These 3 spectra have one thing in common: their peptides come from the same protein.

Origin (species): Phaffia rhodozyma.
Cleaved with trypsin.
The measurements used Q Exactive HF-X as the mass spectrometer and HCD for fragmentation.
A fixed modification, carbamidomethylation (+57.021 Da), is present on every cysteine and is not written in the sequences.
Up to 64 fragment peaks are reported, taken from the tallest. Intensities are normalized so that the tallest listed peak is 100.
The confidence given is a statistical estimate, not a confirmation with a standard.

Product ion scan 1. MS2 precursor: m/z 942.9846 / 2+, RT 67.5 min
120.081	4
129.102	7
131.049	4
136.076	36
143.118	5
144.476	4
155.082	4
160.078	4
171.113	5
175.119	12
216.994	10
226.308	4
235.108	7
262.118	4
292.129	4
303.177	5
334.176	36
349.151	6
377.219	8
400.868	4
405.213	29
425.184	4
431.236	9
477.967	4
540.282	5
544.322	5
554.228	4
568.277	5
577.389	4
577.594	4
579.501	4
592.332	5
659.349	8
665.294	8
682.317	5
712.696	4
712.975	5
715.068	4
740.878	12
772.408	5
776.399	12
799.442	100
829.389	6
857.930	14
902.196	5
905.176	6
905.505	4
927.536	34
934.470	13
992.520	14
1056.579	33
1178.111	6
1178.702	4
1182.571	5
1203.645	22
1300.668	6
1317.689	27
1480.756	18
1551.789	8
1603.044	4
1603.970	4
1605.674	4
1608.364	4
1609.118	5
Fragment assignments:
y1 +R 175.119
y2 +Q 303.177
y3 +Q 431.236
y4 +I 544.322
y7 +PSA 799.442
y8 +K 927.536
y9 +E 1056.579
y10 +F 1203.645
y11 +N 1317.689
y11++ 659.349
y12 +Y 1480.756
y12++ 740.878
y13 +A 1551.789
y13++ 776.399
y14++ +Y 857.930
b2 +GI 171.113
b3 +Y 334.176
b4 +A 405.213
b5 +Y 568.277
b6 +N 682.317
b7 +F 829.389
y11-NH3 1300.668
b6-NH3 665.294
a2 143.118
a4 377.219
a5 540.282
precursor-NH3++ 934.470
internal YA 235.108
internal NF 262.118
internal AYN 349.151
internal YNF 425.184
internal YNFE 554.228
imm F 120.081
imm Y 136.076
Candidates, best first:
#1 GIYAYNFEKPSAIQQR - 0.99

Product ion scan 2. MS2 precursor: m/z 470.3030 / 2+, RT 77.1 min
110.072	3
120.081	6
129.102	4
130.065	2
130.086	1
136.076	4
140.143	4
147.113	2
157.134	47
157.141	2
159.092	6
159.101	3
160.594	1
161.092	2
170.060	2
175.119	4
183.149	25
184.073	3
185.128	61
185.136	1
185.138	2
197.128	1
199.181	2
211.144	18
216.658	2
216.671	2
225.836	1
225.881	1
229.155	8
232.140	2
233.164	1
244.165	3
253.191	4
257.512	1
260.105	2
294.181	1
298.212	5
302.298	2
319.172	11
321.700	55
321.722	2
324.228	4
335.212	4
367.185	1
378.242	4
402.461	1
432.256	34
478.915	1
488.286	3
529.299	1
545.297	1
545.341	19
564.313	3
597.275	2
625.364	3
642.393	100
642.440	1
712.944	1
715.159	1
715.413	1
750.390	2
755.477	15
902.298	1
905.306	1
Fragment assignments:
y1 +R 175.119
y2 +G 232.140
y3 +S 319.172
y4 +I 432.256
y5 +I 545.341
y6 +P 642.393
y6++ 321.700
y7 +L 755.477
y7++ 378.242
b2 +AI 185.128
b3 +L 298.212
y6-NH3 625.364
a2 157.134
internal LP-CO 183.149
internal LP 211.144
internal ILP 324.228
Candidates, best first:
#1 AILPIISGR - 0.99

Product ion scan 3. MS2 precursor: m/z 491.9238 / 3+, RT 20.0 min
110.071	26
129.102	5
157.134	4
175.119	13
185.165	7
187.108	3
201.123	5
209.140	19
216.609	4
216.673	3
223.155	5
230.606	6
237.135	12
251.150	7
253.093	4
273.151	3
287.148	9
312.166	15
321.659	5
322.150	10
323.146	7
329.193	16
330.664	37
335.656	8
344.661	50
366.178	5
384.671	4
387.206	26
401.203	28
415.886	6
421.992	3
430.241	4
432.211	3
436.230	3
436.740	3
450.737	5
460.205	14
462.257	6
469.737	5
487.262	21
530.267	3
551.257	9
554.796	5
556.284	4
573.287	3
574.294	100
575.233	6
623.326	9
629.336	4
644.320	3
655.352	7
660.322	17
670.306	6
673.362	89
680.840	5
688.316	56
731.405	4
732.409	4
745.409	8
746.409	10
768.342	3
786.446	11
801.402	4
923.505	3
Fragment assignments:
y1 +R 175.119
y3 +PG 329.193
y4 +T 430.241
y5 +G 487.262
y6 +S 574.294
y7 +V 673.362
y8 +I 786.446
y9 +H 923.505
y9++ 462.257
y11++ +GQ 554.796
y12++ +H 623.326
y12+++ 415.886
y13++ +D 680.840
b3 +LDH 366.178
b5 +GQ 551.257
b6 +H 688.316
b6++ 344.661
b7 +I 801.402
b7++ 401.203
b8++ +V 450.737
b11++ +SGT 573.287
y3-NH3 312.166
y6-H2O 556.284
y7-H2O 655.352
b6-H2O 670.306
b6-H2O++ 335.656
a2 201.123
a6 660.322
internal VS 187.108
internal HI-CO 223.155
internal HI 251.150
internal DH 253.093
internal HGQ 323.146
internal GQHI 436.230
internal HGQH 460.205
imm H 110.071
Candidates, best first:
#1 LDHGQHIVSGTPGR - 0.99

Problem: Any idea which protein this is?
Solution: RNA helicase (A0A0F7SRP4).

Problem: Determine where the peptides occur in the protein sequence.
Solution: GIYAYNFEKPSAIQQR (37-52), AILPIISGR (53-61), LDHGQHIVSGTPGR (138-151).

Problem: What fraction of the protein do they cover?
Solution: In residues: 39 of 419, or 9%.